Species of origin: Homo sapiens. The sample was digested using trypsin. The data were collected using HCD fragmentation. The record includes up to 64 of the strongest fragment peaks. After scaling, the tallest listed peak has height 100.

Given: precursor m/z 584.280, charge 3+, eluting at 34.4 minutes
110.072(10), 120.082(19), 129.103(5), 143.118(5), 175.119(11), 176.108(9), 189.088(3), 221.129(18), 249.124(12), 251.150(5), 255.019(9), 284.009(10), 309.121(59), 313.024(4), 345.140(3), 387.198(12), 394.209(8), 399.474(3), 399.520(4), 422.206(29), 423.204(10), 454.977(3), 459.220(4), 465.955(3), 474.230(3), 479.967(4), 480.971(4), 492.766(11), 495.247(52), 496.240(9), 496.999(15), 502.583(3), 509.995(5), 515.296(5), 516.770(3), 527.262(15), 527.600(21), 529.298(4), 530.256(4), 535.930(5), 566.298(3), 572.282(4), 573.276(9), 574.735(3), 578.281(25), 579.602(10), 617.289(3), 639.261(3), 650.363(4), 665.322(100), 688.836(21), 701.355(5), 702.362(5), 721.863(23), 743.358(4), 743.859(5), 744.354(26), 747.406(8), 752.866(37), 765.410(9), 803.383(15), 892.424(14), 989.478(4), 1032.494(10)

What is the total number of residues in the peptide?
Length: 15 residues.

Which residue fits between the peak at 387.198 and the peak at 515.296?
A residue mass of 128.095, that of lysine (K), matches the observed gap of 128.098.

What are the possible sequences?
{"[Acetyl]-EHLPSIDSEGEKPDR": "strong"}

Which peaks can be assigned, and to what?
- 110.072: imm H
- 175.119: y1
- 309.121: b2
- 387.198: y3
- 394.209: a3
- 422.206: b3
- 459.220: y8^2
- 515.296: y4
- 527.262: y14^3
- 527.600: y14^3 isotope
- 573.276: y10^2
- 578.281: precursor-H2O^3
- 665.322: y12^2
- 701.355: y6
- 721.863: y13^2